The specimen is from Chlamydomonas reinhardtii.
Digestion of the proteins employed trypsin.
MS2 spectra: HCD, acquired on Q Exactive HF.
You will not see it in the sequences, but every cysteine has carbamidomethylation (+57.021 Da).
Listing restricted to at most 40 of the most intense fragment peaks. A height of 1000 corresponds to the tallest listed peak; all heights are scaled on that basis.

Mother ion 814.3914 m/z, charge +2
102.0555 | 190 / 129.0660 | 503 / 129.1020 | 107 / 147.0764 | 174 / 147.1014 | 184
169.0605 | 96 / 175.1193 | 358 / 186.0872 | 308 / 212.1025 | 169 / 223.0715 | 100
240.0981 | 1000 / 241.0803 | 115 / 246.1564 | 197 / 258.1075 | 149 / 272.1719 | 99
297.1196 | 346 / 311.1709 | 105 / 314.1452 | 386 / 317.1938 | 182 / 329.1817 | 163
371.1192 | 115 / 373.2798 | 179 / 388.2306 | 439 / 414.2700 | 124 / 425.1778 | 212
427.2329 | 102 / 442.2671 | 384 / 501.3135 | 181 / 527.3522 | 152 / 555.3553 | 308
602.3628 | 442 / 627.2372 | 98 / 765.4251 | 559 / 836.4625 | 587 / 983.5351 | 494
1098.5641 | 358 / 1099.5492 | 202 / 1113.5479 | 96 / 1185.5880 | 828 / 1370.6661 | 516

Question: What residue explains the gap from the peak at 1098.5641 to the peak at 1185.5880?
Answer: The gap equals 87.0239 and corresponds to serine (S), which has a residue mass of 87.0320.

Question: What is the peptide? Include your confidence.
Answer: EQGQSDFAYTIAAAR (confidence 0.99)

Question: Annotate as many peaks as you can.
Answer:
240.0981  b(2)-H2O
1185.5880  y(11)
836.4625  y(8)
765.4251  y(7)
1370.6661  y(13)
983.5351  y(9)
602.3628  y(6)
388.2306  y(4)
314.1452  int QGQ
175.1193  y(1)
1098.5641  y(10)
297.1196  b(3)-H2O
186.0872  int QG
425.1778  b(4)-H2O
246.1564  y(2)
102.0555  a(1)
317.1938  y(3)
501.3135  y(5)
258.1075  b(2)
241.0803  b(2)-NH3
627.2372  b(6)-H2O

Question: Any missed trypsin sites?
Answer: No, none.

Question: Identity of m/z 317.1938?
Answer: mz=317.1938; ion=y(3); description=the last 3 residues (AAR), charge 1+

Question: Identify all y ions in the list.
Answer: y1, y2, y3, y4, y5, y6, y7, y8, y9, y10, y11 and y13.

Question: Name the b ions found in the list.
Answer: b2.